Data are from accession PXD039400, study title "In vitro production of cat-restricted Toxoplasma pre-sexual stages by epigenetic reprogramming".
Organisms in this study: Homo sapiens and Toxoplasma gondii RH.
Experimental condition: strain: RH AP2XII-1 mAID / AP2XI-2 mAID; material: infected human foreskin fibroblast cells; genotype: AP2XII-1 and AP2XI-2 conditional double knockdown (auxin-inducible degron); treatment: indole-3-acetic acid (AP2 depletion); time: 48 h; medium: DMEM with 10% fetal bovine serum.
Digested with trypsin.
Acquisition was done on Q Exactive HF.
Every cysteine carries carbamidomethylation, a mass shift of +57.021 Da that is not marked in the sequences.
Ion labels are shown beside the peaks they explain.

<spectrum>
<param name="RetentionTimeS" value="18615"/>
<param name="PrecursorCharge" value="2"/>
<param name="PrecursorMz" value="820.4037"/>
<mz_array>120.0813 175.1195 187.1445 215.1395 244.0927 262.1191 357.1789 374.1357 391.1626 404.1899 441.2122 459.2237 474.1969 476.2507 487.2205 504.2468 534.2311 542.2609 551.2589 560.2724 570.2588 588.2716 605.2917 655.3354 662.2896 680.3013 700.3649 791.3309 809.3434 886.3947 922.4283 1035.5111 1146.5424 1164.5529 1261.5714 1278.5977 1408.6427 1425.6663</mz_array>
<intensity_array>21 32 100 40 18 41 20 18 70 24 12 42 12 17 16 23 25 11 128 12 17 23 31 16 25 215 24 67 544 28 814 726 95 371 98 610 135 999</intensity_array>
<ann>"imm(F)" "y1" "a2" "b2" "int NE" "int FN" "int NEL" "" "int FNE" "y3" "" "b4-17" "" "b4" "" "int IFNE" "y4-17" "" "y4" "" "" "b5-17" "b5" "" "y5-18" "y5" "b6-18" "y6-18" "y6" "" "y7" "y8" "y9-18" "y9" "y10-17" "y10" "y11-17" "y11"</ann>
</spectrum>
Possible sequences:
* TIFNELLEEFNDR | 99%
PTMs: none
Cleavages seen: 10 of 12
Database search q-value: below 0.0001
Protein: Dynamin-like protein, putative (BN1205_058930, B9Q341)
Species: Toxoplasma gondii